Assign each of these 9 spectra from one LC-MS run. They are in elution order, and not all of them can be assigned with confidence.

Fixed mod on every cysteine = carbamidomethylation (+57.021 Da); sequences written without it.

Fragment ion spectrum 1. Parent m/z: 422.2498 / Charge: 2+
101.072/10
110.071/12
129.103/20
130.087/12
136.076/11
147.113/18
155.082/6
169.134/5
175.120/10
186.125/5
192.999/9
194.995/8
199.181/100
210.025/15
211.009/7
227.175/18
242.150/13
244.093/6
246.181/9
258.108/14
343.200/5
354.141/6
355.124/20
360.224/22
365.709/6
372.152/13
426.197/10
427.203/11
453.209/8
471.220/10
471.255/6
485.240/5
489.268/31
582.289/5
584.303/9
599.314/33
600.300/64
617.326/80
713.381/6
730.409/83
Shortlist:
  ILQENVK, almost certain
PTMs: none
Molecular formula: C37H66N10O12
Monoisotopic mass: 842.4862 Da
Matched intensity: 79%
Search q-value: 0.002
Fragment matches:
- 101.072: Q immonium
- 129.103: y1-18
- 130.087: y1-17
- 147.113: y1
- 199.181: a2
- 227.175: b2
- 242.150: internal LQ
- 244.093: internal EN
- 246.181: y2
- 258.108: internal QE
- 343.200: y3-17
- 354.141: internal QEN-18
- 360.224: y3
- 365.709: y6^2+
- 372.152: internal QEN
- 471.220: internal QENV
- 471.255: y4-18
- 489.268: y4
- 599.314: y5-18
- 600.300: y5-17
- 617.326: y5
- 713.381: y6-17
- 730.409: y6

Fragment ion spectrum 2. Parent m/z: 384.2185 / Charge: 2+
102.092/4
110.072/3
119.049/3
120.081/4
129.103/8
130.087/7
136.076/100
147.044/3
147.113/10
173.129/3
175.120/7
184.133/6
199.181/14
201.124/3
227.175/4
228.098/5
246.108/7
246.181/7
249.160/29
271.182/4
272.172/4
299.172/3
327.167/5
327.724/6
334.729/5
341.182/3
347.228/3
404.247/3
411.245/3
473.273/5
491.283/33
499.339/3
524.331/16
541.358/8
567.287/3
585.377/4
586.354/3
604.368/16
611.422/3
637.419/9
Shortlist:
  YLSGTVK, almost certain
PTMs: none
Molecular formula: C35H58N8O11
Monoisotopic mass: 766.4225 Da
Matched intensity: 66%
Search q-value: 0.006
Fragment matches:
- 129.103: y1-18
- 130.087: y1-17
- 136.076: Y immonium
- 147.113: y1
- 173.129: internal LS-28
- 201.124: internal LS
- 228.098: internal SGT-18
- 246.108: internal SGT
- 246.181: y2
- 249.160: a2
- 347.228: y3
- 404.247: y4
- 473.273: y5-18
- 491.283: y5
- 586.354: y6-18
- 604.368: y6

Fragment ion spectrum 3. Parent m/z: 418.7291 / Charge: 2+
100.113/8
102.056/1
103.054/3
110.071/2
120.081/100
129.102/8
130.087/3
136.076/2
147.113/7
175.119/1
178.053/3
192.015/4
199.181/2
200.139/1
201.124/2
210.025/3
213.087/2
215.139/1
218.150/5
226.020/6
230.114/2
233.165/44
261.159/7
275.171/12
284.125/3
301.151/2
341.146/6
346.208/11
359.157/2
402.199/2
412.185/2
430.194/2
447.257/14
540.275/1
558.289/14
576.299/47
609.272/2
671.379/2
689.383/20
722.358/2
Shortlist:
  FLETAGAK, almost certain
PTMs: none
Molecular formula: C38H61N9O12
Monoisotopic mass: 835.4440 Da
Matched intensity: 84%
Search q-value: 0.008
Fragment matches:
- 102.056: E immonium
- 120.081: F immonium
- 129.102: y1-18
- 130.087: y1-17
- 147.113: y1
- 200.139: y2-18
- 201.124: y2-17
- 218.150: y2
- 230.114: internal TAG
- 233.165: a2
- 261.159: b2
- 275.171: y3
- 301.151: internal TAGA
- 346.208: y4
- 359.157: internal ETAG
- 447.257: y5
- 558.289: y6-18
- 576.299: y6
- 671.379: y7-18
- 689.383: y7

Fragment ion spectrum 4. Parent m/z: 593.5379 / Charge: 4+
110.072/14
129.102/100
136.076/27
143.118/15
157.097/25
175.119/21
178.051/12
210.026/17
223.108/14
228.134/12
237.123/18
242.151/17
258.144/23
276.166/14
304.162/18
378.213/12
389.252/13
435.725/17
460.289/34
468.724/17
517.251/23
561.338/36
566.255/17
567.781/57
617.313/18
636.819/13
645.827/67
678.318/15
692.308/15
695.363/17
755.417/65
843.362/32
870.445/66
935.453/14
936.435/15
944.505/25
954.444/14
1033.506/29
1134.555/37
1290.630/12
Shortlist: no reliable match

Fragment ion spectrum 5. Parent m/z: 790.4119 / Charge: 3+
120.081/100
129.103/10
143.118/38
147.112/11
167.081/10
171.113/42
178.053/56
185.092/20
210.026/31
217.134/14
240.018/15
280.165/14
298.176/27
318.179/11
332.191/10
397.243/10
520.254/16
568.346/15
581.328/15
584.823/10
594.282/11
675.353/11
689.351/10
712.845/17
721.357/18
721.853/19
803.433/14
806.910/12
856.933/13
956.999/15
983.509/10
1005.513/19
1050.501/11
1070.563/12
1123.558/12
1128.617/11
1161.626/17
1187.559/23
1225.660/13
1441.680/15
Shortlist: unknown

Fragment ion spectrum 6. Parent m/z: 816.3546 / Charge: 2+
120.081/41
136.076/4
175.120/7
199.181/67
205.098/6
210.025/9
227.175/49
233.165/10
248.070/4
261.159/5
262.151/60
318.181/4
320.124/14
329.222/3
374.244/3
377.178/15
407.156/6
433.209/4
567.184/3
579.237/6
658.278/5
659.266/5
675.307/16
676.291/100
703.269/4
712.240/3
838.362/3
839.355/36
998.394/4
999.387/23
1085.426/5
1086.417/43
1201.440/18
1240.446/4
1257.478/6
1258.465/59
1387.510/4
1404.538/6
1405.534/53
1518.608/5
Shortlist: unassigned
Part of the spectrum fits: ILFGDSCYPSNDSR/2 at m/z 815.86, with y1 175.120, b2 227.175, y2 262.151, b3 374.244, y3 377.178, y6 675.307, y8 998.394, y9 1085.426, y11 1257.478

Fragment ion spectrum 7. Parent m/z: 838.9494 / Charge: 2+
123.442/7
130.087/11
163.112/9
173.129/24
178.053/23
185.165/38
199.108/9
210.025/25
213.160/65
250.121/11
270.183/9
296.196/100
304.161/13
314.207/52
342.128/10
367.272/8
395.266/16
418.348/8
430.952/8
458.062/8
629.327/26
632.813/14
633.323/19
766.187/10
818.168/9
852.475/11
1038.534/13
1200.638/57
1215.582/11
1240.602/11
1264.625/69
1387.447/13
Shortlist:
  LVTVPEDALQM[Oxidation]FAVK, highly likely
PTMs: oxidation on M11
Molecular formula: C76H125N17O23S
Monoisotopic mass: 1675.8855 Da
Matched intensity: 56%
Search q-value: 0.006
Fragment matches:
- 130.087: y1-17
- 185.165: a2
- 213.160: b2
- 296.196: b3-18
- 314.207: b3
- 342.128: internal PED
- 395.266: b4-18
- 632.813: y11^2+
- 852.475: y7
- 1038.534: y9
- 1264.625: y11

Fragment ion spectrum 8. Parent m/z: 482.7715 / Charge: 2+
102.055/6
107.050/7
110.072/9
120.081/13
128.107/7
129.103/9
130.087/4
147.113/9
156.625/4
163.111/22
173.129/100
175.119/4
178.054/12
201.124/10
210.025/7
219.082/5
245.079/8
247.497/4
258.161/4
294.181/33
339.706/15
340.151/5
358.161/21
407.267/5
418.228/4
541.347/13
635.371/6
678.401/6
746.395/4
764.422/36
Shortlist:
  SIEDLIFK, highly likely
PTMs: none
Molecular formula: C45H73N9O14
Monoisotopic mass: 963.5277 Da
Matched intensity: 68%
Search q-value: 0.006
Fragment matches:
- 102.055: E immonium
- 120.081: F immonium
- 129.103: y1-18
- 130.087: y1-17
- 147.113: y1
- 173.129: a2
- 201.124: b2
- 245.079: internal ED
- 294.181: y2
- 340.151: internal IED-18
- 358.161: internal IED
- 407.267: y3
- 635.371: y5
- 764.422: y6

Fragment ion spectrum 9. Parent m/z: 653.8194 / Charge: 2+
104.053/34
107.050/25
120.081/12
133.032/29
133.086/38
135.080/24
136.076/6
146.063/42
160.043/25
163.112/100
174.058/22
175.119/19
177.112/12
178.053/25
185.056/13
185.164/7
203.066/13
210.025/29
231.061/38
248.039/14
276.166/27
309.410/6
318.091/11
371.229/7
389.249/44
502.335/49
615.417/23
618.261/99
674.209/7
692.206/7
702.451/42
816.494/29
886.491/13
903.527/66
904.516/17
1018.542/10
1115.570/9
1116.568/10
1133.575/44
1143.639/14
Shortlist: no confident match

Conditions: Digestion enzyme: trypsin. Recorded with HCD fragmentation (instrument: Q Exactive).